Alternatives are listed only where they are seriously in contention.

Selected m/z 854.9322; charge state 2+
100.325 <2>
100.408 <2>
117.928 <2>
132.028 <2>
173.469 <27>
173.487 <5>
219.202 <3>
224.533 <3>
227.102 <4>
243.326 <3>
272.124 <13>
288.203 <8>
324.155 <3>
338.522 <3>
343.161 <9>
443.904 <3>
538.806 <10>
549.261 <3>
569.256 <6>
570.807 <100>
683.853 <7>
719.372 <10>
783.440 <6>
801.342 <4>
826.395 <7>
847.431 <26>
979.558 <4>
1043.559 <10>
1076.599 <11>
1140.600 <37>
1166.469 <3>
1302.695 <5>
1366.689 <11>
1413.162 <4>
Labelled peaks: 288.203 (y2); 847.431 (y7); 1043.559 (y9); 1140.600 (y10); 570.807 (y10^2); 1366.689 (y12); 683.853 (y12^2); 719.372 (y13^2); 272.124 (b3); 343.161 (b4); 569.256 (b6); 783.440 (y7-CH4SO); 979.558 (y9-CH4SO); 538.806 (y10-CH4SO^2); 1302.695 (y12-CH4SO); 227.102 (int PE); 324.155 (int PEP)
Ranked matches: {"EAAAPEPPVPSM[+15.9949]IDLR": "probable"}
Molecular formula: C74H121N19O25S
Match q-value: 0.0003
Source protein: Cofactor for methionyl-and glutamyl-tRNA synthetase (asc1, B6K1Z9)
Neutral mass: 1707.850 Da

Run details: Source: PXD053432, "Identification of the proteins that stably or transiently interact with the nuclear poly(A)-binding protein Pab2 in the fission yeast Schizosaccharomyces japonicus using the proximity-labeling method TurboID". The sample was obtained from Schizosaccharomyces japonicus. The study asks which proteins stably or transiently associate with the nuclear poly(A)-binding protein Pab2 in fission yeast Schizosaccharomyces japonicus, as part of work on Pab2's role in centromeric heterochromatin. Biotinylated proteins from a strain expressing Pab2-TurboID were compared with those from the untagged parental strain. Sample details: material: vegetative cells; genotype: Pab2-TurboID fusion; treatment: bait: Pab2-TurboID proximity labeling; extract: streptavidin enrichment of biotinylated proteins. Protein cleavage by trypsin. Instrument: Orbitrap Fusion (fragmentation by HCD).